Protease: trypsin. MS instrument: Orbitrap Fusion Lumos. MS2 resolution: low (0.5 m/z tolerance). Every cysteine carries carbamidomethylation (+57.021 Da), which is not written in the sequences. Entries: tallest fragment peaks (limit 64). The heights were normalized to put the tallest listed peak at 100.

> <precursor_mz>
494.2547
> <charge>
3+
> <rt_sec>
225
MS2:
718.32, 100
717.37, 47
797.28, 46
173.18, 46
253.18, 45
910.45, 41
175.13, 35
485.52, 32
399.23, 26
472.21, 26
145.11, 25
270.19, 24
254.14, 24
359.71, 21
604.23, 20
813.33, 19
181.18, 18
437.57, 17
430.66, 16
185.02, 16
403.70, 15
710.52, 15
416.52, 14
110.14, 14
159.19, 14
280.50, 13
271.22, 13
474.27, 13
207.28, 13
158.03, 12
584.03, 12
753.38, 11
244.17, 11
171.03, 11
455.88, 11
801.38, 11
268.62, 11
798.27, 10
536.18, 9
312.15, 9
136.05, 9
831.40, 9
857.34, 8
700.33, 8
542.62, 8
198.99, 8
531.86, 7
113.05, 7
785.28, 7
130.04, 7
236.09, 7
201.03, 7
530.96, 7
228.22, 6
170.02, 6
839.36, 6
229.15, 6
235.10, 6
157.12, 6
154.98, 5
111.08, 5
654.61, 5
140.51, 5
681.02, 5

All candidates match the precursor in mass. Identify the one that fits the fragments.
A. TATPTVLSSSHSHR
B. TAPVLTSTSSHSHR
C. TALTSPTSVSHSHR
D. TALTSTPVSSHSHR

A

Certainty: confident, 99%
Assignments:
- imm. H, 110.14
- a2, 145.11
- b2, 173.18
- y1, 175.13
- y4++, 268.62
- y2, 312.15
- y3, 399.23
- y8++, 455.88
- b5, 472.21
- y4, 536.18
- y11++, 604.23
- b8-H2O, 753.38
- y7, 797.28
- y7 iso1, 798.27
- y8, 910.45